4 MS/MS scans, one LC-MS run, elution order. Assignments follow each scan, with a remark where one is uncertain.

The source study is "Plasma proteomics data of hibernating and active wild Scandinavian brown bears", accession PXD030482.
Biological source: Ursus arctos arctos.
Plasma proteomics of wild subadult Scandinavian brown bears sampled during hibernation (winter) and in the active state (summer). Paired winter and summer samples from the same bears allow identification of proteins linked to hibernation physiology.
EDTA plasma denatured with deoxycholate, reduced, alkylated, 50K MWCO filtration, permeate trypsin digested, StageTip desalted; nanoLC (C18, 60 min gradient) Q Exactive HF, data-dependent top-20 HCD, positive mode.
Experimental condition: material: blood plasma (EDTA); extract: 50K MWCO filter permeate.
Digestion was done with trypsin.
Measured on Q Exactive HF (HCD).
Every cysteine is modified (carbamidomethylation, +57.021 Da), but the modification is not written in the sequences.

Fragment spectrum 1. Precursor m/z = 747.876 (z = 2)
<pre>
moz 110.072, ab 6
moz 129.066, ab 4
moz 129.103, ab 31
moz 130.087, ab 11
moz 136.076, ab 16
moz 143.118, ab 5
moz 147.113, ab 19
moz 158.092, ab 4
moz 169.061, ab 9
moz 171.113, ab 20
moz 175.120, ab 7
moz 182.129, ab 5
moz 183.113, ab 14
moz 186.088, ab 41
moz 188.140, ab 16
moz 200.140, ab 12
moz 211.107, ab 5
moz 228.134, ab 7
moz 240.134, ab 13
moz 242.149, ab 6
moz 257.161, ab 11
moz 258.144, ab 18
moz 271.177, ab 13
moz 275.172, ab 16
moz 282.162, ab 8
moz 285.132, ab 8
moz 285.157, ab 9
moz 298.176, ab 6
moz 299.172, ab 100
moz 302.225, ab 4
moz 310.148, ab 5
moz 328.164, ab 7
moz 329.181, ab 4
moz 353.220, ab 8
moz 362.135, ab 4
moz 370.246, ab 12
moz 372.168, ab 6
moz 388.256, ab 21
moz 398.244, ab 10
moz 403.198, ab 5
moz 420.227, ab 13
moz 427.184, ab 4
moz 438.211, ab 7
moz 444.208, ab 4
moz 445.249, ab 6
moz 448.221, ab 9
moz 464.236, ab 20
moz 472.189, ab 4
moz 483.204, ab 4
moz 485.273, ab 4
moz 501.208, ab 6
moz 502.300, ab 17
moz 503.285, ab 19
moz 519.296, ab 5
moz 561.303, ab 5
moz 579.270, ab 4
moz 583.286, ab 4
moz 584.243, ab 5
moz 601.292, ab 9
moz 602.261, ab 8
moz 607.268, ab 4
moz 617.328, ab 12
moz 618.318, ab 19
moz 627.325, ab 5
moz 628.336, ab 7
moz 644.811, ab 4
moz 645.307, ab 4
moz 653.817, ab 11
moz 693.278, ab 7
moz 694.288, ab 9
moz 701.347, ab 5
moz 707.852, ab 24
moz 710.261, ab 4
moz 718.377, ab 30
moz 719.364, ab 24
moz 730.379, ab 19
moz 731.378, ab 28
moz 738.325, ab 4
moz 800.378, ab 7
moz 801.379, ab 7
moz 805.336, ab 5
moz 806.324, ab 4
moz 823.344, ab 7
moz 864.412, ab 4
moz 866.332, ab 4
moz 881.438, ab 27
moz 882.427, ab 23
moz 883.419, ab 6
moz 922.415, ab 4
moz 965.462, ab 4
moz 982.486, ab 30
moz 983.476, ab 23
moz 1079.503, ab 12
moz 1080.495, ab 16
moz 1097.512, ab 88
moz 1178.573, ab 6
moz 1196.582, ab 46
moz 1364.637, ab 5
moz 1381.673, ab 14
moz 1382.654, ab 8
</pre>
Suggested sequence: IGQVN[+0.9840]TYTDNLQK (0.75); or IGQVNTYTDN[+0.9840]LQK (0.20)
The doubt is over which residue is modified.
Peak annotations (top candidate): 129.10 = y1-H2O | 130.09 = y1-NH3 | 136.08 = imm. Y | 143.12 = a2 | 147.11 = y1 | 158.09 = int. GQ-CO | 171.11 = b2 | 186.09 = int. GQ | 200.14 = int. QV-CO | 228.13 = int. QV | 242.15 = int. LQ | 257.16 = y2-H2O | 258.14 = y2-NH3 | 271.18 = a3 | 275.17 = y2 | 285.16 = int. GQV | 299.17 = b3 | 370.25 = y3-H2O | 388.26 = y3 | 398.24 = b4 | 444.21 = int. QVN[+0.9840]T | 485.27 = y4-NH3 | 502.30 = y4 | 617.33 = y5 | 653.82 = y11-H2O 2+ | 701.35 = y6-NH3 | 718.38 = y6 | 864.41 = y7-NH3 | 881.44 = y7 | 965.46 = y8-NH3 | 982.49 = y8 | 1079.50 = y9-H2O | 1080.50 = y9-NH3 | 1097.51 = y9 | 1178.57 = y10-H2O | 1196.58 = y10 | 1364.64 = y12-NH3 | 1381.67 = y12

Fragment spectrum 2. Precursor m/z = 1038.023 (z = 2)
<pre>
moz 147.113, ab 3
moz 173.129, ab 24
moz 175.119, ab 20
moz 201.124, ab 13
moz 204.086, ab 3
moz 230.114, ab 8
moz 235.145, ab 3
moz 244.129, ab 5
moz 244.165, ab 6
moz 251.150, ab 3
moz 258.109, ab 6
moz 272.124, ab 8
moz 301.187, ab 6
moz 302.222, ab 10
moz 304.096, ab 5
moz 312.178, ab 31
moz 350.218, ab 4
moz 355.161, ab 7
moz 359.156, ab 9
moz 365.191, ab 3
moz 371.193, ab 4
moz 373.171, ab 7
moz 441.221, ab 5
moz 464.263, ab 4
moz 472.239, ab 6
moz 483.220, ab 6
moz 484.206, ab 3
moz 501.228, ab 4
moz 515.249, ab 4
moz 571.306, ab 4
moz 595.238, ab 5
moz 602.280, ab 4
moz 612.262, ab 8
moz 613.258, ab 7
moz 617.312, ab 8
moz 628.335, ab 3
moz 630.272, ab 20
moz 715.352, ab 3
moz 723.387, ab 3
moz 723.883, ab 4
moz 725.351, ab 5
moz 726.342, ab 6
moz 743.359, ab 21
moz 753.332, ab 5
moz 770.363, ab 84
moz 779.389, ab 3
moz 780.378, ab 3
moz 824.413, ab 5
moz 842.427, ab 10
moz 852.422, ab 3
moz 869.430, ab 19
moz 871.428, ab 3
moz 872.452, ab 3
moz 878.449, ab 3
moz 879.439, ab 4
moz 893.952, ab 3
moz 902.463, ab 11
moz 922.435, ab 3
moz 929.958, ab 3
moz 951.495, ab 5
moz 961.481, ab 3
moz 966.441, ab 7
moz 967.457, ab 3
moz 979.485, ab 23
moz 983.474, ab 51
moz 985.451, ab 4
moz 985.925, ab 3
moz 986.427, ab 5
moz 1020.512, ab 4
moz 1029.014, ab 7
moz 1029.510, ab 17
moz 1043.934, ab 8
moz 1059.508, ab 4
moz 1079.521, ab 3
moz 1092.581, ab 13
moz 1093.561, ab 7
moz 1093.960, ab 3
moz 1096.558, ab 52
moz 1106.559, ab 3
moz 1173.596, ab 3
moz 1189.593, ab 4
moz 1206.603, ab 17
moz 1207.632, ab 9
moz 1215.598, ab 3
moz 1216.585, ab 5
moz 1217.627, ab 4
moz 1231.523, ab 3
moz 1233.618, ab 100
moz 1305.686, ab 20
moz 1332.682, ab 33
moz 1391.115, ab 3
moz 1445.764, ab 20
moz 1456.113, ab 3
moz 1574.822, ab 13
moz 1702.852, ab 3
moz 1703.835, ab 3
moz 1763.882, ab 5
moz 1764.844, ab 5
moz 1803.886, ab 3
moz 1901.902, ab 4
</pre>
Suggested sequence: DGVTQELVHLNVPTMEHR (0.75); or other (0.25)
Peak annotations: 173.13 = int. VT-CO | 175.12 = y1 | 201.12 = int. VT | 230.11 = int. TQ | 244.13 = a3 | 251.15 = int. HL | 258.11 = int. QE | 272.12 = b3 | 312.18 = y2 | 350.22 = int. LVH | 355.16 = b4-H2O | 359.16 = int. TQE | 365.19 = int. HLN | 371.19 = int. QEL | 373.17 = b4 | 441.22 = y3 | 464.26 = int. VHLN | 472.24 = int. TQEL | 483.22 = b5-H2O | 484.21 = b5-NH3 | 501.23 = b5 | 602.28 = a6 | 612.26 = b6-H2O | 617.31 = y10 2+ | 630.27 = b6 | 723.39 = y12 2+ | 723.88 = y12 2+ isotope | 725.35 = b7-H2O | 743.36 = b7 | 753.33 = y6-NH3 | 770.36 = y6 | 779.39 = y13-NH3 2+ | 824.41 = b8-H2O | 842.43 = b8 | 869.43 = y7 | 893.95 = y15-NH3 2+ | 902.46 = y15 2+ | 951.50 = a9 | 961.48 = b9-H2O | 966.44 = y8-NH3 | 979.49 = b9 | 983.47 = y8 | 1029.01 = p-H2O 2+ | 1029.51 = p-NH3 2+ | 1079.52 = y9-NH3 | 1092.58 = b10 | 1096.56 = y9 | 1189.59 = b11-NH3 | 1206.60 = b11 | 1215.60 = y10-H2O | 1216.59 = y10-NH3 | 1233.62 = y10 | 1305.69 = b12 | 1332.68 = y11 | 1445.76 = y12 | 1574.82 = y13 | 1763.88 = b16

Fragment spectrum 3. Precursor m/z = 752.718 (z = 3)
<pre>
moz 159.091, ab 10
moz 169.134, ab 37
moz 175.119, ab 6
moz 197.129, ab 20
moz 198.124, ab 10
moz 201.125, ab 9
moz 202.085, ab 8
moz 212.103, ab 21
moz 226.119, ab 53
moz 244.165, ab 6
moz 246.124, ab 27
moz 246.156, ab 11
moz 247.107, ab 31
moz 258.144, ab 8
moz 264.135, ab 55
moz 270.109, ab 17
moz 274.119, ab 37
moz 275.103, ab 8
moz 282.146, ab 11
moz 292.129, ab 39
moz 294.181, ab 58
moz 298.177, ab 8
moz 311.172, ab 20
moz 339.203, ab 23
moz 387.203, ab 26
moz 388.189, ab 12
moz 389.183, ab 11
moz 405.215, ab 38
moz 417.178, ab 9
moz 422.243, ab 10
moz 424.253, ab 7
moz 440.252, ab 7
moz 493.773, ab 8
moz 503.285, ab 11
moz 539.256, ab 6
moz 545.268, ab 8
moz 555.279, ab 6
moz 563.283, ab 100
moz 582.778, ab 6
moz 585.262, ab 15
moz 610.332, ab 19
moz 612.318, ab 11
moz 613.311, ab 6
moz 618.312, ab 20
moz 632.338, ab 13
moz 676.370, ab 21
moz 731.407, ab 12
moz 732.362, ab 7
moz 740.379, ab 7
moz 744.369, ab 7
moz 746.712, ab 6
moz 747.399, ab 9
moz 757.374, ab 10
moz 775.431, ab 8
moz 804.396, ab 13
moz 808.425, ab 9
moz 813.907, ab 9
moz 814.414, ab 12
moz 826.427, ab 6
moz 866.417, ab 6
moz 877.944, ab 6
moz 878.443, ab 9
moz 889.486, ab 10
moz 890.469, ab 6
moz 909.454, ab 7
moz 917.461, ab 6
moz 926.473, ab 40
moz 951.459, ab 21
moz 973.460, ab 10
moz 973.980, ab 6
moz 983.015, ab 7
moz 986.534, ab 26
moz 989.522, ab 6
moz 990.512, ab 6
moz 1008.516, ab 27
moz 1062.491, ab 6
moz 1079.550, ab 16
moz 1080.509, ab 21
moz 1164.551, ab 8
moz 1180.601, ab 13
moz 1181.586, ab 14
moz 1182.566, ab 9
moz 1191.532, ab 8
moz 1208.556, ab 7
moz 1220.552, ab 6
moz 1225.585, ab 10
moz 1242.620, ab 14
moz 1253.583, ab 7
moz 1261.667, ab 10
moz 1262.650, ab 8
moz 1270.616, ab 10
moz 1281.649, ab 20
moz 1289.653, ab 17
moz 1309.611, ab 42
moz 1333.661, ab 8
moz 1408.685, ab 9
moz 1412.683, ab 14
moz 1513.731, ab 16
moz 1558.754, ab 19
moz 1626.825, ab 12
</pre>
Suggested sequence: unidentified

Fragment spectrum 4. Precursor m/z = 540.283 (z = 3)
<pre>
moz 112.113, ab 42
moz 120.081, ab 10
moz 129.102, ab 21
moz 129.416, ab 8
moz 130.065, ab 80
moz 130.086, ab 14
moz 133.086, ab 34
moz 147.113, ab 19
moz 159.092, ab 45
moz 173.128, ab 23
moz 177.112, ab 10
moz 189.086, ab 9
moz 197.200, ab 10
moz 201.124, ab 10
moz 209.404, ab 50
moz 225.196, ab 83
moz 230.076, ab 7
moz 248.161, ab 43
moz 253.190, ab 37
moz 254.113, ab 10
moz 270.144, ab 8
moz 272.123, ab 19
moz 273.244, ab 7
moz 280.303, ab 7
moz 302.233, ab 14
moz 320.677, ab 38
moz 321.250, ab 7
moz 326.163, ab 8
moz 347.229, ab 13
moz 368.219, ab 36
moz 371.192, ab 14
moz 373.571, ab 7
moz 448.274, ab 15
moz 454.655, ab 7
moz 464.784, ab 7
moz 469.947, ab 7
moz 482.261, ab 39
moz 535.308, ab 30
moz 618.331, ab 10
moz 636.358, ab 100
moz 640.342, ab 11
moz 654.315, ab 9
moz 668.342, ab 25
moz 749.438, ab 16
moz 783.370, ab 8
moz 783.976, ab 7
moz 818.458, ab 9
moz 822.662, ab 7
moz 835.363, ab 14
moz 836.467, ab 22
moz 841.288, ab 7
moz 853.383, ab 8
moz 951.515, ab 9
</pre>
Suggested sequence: [+26.0157]-LLDNWDSLTSTVTK (0.90)
Peak annotations: 112.11 = a1 | 129.10 = y1-H2O | 130.09 = y1-NH3 | 147.11 = y1 | 159.09 = imm. W | 173.13 = int. SL-CO | 189.09 = int. TS | 201.12 = int. SL | 225.20 = a2 | 230.08 = int. DN | 248.16 = y2 | 253.19 = b2 | 347.23 = y3 | 368.22 = b3 | 448.27 = y4 | 482.26 = b4 | 535.31 = y5 | 636.36 = y6 | 640.34 = a5 | 668.34 = b5 | 749.44 = y7 | 783.37 = b6 | 818.46 = y8-H2O | 836.47 = y8 | 853.38 = b7-NH3 | 951.52 = y9